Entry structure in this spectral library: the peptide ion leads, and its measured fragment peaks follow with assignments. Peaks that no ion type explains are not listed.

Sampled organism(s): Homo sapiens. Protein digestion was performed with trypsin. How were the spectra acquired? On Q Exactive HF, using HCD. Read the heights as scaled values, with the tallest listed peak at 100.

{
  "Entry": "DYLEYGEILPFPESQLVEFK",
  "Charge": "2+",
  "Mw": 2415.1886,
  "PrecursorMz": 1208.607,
  "peaks": [[251.102,6,"a2"],[279.097,14,"b2"],[294.181,6,"y2"],[350.137,7,"internal-EYG"],[392.182,14,"b3"],[406.199,8,"y3-NH3"],[521.228,13,"b4"],[654.343,6,"internal-PESQLV"],[684.288,6,"b5"],[741.304,9,"b6"],[850.459,7,"y7"],[870.347,20,"b7"],[983.434,11,"b8"],[1076.563,33,"y9"],[1223.624,7,"y10"],[1320.684,100,"y11"],[1433.768,32,"y12"],[1546.864,10,"y13"],[1732.923,11,"y15"],[1895.969,6,"y16"]]
}
How sure: almost certain, 99%

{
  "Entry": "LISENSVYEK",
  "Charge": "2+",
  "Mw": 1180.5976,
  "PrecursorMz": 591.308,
  "peaks": [[84.045,7,"imm E-H2O"],[84.081,13,"imm K-NH3"],[86.097,100,"imm L/I"],[102.055,4,"imm E"],[129.103,21,"y1-H2O"],[130.086,10,"y1-NH3"],[136.076,20,"imm Y"],[147.113,18,"y1"],[183.113,4,"internal-IS-H2O"],[199.181,66,"a2"],[201.124,4,"internal-IS"],[227.175,13,"b2"],[258.145,4,"y2-H2O"],[392.182,25,"internal-VYE"],[421.207,4,"y3-H2O"],[439.218,17,"y3"],[538.286,4,"y4"],[625.317,5,"y5"],[739.357,8,"y6"],[868.398,4,"y7"],[938.413,3,"y8-NH3"],[955.436,56,"y8"]]
}
How sure: almost certain, 99%

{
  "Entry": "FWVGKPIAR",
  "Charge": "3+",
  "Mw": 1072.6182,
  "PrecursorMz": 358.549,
  "peaks": [[84.081,18,"imm K-NH3"],[86.097,40,"imm L/I"],[120.081,100,"imm F"],[129.102,61,"internal-VG-CO"],[157.097,2,"internal-VG"],[158.093,2,"y1-NH3"],[159.092,18,"imm W"],[175.119,17,"y1"],[183.149,4,"internal-PI-CO"],[186.124,32,"internal-GK"],[211.144,2,"internal-PI"],[228.650,13,"y4^2+"],[246.156,6,"y2"],[258.161,17,"internal-WV-CO"],[285.192,2,"internal-VGK"],[286.156,3,"internal-WV"],[292.698,4,"y5^2+"],[306.160,18,"a2"],[321.211,5,"y6^2+"],[334.156,9,"b2"],[370.743,14,"y7^2+"],[439.266,4,"y4-NH3"],[455.273,3,"y8-NH3^2+"],[456.293,81,"y4"],[463.784,4,"y8^2+"],[584.388,3,"y5"],[641.410,31,"y6"],[740.479,5,"y7"]]
}
How sure: almost certain, 99%

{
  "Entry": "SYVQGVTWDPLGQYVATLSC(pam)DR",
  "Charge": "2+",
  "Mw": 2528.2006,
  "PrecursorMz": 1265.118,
  "peaks": [[175.119,23,"y1"],[211.144,5,"internal-PL"],[213.087,5,"internal-DP"],[223.107,6,"a2"],[228.133,11,"internal-VQ"],[251.103,11,"b2"],[285.156,7,"internal-VQG"],[350.173,6,"b3"],[464.194,5,"y3"],[517.241,7,"b5-H2O"],[535.250,8,"b5"],[551.222,15,"y4"],[606.325,5,"a6"],[634.318,7,"b6"],[664.313,8,"y5"],[717.354,5,"b7-H2O"],[735.366,5,"b7"],[747.369,5,"y13^2+"],[765.355,11,"y6"],[836.394,22,"y7"],[935.462,9,"y8"],[1018.473,5,"b9-H2O"],[1098.526,12,"y9"],[1221.613,5,"y21^2+"],[1226.602,7,"y10"],[1283.604,23,"y11"],[1396.683,5,"y12"],[1476.720,7,"y13-NH3"],[1493.747,100,"y13"],[1608.776,32,"y14"],[1794.873,20,"y15"],[1895.909,41,"y16"],[2051.962,12,"y18"]]
}
How sure: almost certain, 99%

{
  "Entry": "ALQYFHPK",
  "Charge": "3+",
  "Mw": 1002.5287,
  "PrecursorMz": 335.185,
  "peaks": [[70.066,31,"imm P"],[74.061,4,"y1^2+"],[84.045,10,"imm Q-NH3"],[84.081,17,"imm K-NH3"],[86.097,100,"imm L/I"],[101.071,8,"imm Q"],[101.108,2,"imm K"],[110.072,34,"imm H"],[120.081,34,"imm F"],[129.102,17,"y1-H2O"],[130.087,4,"y1-NH3"],[136.076,11,"imm Y"],[147.113,14,"y1"],[157.134,50,"a2"],[185.129,7,"b2"],[226.155,9,"y2-H2O"],[235.119,6,"internal-HP"],[242.150,4,"internal-LQ"],[244.166,42,"y2"],[257.139,4,"internal-FH-CO"],[285.135,8,"internal-FH"],[346.182,3,"y5^2+"],[363.215,4,"y3-H2O"],[381.225,8,"y3"],[401.700,14,"y6-NH3^2+"],[448.199,9,"internal-YFH"],[458.239,3,"b4-H2O"],[528.293,7,"y4"],[691.358,8,"y5"],[802.389,2,"y6-NH3"]]
}
How sure: almost certain, 99%

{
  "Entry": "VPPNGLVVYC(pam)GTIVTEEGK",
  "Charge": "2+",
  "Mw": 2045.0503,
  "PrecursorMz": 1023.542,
  "peaks": [[147.113,16,"y1"],[169.134,25,"a2"],[197.129,19,"b2"],[204.135,9,"y2"],[479.263,19,"internal-PPNGL"],[563.269,18,"y5"],[578.333,21,"b6"],[662.333,13,"y6"],[677.403,19,"b7"],[933.490,12,"y9"],[965.495,9,"y18-NH3^2+"],[974.001,76,"y18^2+"],[974.500,100,"y18^2+ iso1"],[1107.538,17,"y10"],[1270.599,25,"y11"],[1369.671,26,"y12"],[1468.748,14,"y13"],[1849.953,28,"y17"]]
}
How sure: almost certain, 99%